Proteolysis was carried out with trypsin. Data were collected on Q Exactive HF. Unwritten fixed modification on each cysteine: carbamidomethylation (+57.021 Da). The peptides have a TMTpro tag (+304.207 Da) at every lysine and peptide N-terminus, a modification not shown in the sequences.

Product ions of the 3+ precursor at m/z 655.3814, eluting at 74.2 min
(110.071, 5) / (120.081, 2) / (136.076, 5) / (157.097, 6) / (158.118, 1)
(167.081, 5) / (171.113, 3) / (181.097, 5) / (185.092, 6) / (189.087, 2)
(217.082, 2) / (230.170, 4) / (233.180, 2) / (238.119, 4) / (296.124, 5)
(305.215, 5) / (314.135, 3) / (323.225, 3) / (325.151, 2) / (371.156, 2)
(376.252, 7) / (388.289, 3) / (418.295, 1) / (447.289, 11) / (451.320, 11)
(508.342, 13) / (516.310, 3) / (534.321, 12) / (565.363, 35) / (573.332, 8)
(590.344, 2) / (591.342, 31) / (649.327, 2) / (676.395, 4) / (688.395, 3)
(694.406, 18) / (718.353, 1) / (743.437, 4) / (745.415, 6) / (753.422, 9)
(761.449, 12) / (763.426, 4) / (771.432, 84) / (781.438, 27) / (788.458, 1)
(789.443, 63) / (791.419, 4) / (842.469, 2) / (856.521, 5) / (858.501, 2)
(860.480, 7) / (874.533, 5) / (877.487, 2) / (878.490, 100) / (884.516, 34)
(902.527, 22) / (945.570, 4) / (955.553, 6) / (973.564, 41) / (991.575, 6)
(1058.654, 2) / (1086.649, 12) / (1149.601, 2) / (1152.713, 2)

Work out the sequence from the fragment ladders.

For the precursor at m/z 655.3814 in charge state 3+, the neutral mass is 1963.122 Da.

y ladder (C-terminus first), start = water + proton (19.018):
y1 451.320: +432.302 = K(+304.21)
y2 508.342: +57.022 = G
y3 565.363: +57.021 = G
y4 694.406: +129.043 = E
y5 781.438: +87.032 = S
y6 878.490: +97.052 = P
y7 991.575: +113.085 = L/I
Subtracting the last y ion from MH+: 972.55 = an unassigned stretch

b ladder from the N-terminus, baseline proton = 1.007:
b1 376.252: +375.245 = A with the terminal +304.21
b2 447.289: +71.037 = A
b3 534.321: +87.032 = S
b4 591.342: +57.021 = G
b5 688.395: +97.053 = P
b6 789.443: +101.048 = T
b7 902.527: +113.084 = L/I
b8 973.564: +71.037 = A
b9 1086.649: +113.085 = L/I

The match is AASGPTLALPSEGGK (calculated mass 1963.124 Da). Telling L from I takes more than these masses.

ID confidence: 0.99
Fragment ions:
  157.10 PS-28 internal
  167.08 PS-18 internal
  185.09 PS internal
  189.09 SE-28 internal
  217.08 SE internal
  296.12 PSE-18 internal
  305.22 cleaved tag
  314.14 PSE internal
  371.16 PSEG internal
  376.25 b1
  447.29 b2
  451.32 y1
  508.34 y2
  516.31 b3-18
  534.32 b3
  565.36 y3
  573.33 b4-18
  591.34 b4
  676.40 y4-18
  688.40 b5
  694.41 y4
  761.45 a6
  763.43 y5-18
  771.43 b6-18
  781.44 y5
  789.44 b6
  860.48 y6-18
  874.53 a7
  878.49 y6
  884.52 b7-18
  902.53 b7
  945.57 a8
  955.55 b8-18
  973.56 b8
  991.58 y7
  1058.65 a9
  1086.65 b9